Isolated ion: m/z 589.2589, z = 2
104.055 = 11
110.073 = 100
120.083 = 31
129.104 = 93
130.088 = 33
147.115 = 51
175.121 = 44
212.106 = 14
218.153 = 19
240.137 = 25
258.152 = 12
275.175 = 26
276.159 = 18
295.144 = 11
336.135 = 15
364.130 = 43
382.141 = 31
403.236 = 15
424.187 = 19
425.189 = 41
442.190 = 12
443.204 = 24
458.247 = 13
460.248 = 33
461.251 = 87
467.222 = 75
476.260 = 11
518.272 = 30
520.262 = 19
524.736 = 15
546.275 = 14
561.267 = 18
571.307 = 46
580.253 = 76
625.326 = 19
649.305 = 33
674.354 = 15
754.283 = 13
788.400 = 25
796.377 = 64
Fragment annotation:
- y1 +K, 147.115
- y2 +A, 218.153
- y3 +G, 275.175
- y5 +NM, 520.262
- y6 +E, 649.305
- y7 +F, 796.377
- y8++ +H, 467.222
- y9++ +D, 524.736
- b3 +EDH, 382.141
- y1-H2O, 129.104
- y1-NH3, 130.088
- y3-NH3, 258.152
- b3-H2O, 364.130
- b6-H2O, 754.283
- p-H2O++, 580.253
- M immonium, 104.055
- H immonium, 110.073
- F immonium, 120.083
Proposed sequence: EDHFENMGAK
How sure: very high, 99%
PTMs: none | Elemental formula: C49H72N14O18S | Calculated monoisotopic mass: 1176.4870 Da | Precursor mass error: +13.8 ppm | Bond coverage: 8 of 9 | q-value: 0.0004 | Observed mass: 1176.503 Da | Cleavage: one end was not made by the enzyme

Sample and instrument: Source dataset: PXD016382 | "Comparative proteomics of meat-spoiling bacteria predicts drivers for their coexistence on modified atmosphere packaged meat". Experimental condition: material: bacterial cells; medium: meat simulation medium; time: exponential growth phase. Digestion was done with trypsin. Acquisition: HCD on Q Exactive HF-X.